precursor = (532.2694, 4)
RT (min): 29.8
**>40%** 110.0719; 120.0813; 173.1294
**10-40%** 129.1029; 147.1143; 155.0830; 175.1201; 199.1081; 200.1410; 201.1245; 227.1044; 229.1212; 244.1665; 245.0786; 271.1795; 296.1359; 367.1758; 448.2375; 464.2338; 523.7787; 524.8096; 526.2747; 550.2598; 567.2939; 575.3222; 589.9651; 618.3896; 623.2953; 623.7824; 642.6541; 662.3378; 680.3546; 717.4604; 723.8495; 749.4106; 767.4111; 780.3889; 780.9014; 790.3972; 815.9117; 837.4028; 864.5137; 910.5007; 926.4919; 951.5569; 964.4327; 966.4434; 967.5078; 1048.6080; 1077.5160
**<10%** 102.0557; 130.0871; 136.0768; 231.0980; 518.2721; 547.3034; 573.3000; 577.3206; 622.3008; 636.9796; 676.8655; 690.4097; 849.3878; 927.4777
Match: SLASHALSIFGDHQDVMAAR
Estimated probability: 0.99
Mods: none | Formula: C91H144N28O29S | Precursor error: +5.2 ppm | Matched intensity: 49% | Backbone bonds with an ion: 15 of 19 | Neutral mass: 2125.048 Da | Order taken from the database: A3-S4, G11-D12, M17-A19
Peak assignments: 175.1201 y1, 448.2375 y4, 547.3034 y5, 662.3378 y6, 790.3972 y7, 464.2338 y8^2+, 550.2598 y10^2+, 367.1758 y10^3+, 623.7824 y11^2+, 723.8495 y13^2+, 780.3889 y14^2+, 815.9117 y15^2+, 589.9651 y16^3+, 642.6541 y18^3+, 680.3546 y19^3+, 201.1245 b2, 567.2939 b6, 767.4111 b8, 749.4106 b8-H2O, 173.1294 a2, 244.1665 a3, 296.1359 internal ASH, 110.0719 H immonium, 120.0813 F immonium
Looks chimeric with: LDELEHGPWPSFVTEIKK (4+), giving 147.1143 y1, 229.1212 b2, 618.3896 y5, 717.4604 y6, 951.5569 y8, 1048.6080 y9, 1077.5160 b9

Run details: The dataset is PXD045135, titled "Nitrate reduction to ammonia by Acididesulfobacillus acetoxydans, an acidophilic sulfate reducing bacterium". Material from Acididesulfobacillus acetoxydans was analysed. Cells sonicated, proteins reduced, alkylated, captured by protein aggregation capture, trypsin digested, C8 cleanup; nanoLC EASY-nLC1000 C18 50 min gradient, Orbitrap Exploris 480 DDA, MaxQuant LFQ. Experimental condition: strain: DSM 29876; material: cells; medium: anoxic basal medium with glycerol and yeast extract; time: mid-exponential phase; treatment: nitrate as electron acceptor (20 mM nitrate). The proteins were cleaved with trypsin. Note that the data were acquired on Orbitrap Exploris 480 with HCD fragmentation.